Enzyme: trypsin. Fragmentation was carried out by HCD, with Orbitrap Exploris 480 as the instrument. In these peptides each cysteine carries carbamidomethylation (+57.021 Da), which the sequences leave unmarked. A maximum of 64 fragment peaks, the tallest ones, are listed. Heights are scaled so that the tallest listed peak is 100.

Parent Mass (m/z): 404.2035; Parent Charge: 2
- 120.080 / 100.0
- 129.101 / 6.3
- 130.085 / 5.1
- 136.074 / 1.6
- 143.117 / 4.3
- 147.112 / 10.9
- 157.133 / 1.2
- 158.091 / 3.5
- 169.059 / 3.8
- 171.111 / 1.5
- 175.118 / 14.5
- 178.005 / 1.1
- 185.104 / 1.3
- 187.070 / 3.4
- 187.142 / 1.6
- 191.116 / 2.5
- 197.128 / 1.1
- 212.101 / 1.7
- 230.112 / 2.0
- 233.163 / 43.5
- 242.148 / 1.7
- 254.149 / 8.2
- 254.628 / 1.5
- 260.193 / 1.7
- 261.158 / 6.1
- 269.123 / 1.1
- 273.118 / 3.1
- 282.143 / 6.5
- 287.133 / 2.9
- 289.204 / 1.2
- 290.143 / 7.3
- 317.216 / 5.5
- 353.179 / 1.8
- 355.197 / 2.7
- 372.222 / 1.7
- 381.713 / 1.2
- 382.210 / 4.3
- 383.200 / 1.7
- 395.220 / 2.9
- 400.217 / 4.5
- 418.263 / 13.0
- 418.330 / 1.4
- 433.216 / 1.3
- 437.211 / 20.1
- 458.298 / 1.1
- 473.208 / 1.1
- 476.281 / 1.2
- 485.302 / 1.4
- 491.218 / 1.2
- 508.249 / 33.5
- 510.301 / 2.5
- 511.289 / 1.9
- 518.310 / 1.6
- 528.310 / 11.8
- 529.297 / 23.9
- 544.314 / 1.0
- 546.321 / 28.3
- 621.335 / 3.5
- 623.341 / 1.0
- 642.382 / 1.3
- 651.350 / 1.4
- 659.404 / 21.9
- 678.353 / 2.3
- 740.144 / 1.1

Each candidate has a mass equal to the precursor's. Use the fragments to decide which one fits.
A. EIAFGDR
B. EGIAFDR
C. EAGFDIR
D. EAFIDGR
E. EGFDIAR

B, peptide EGIAFDR. Match counts for b and y ions: 3 for A, 8 for B, 2 for C, 2 for D and 4 for E.

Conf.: 99%
Annotation: y_1 (175.118), y_2 (290.143), y_3 (437.211), y_4 (508.249), y_4(2+) (254.628), y_5 (621.335), y_6 (678.353), b_2 (187.070), y_1-17 (158.091), y_2-17 (273.118), y_4-17 (491.218), b_2-18 (169.059), b_3-18 (282.143), b_4-18 (353.179), internal GI-28 (143.117), internal GI (171.111), internal GIA (242.148), immonium F (120.080)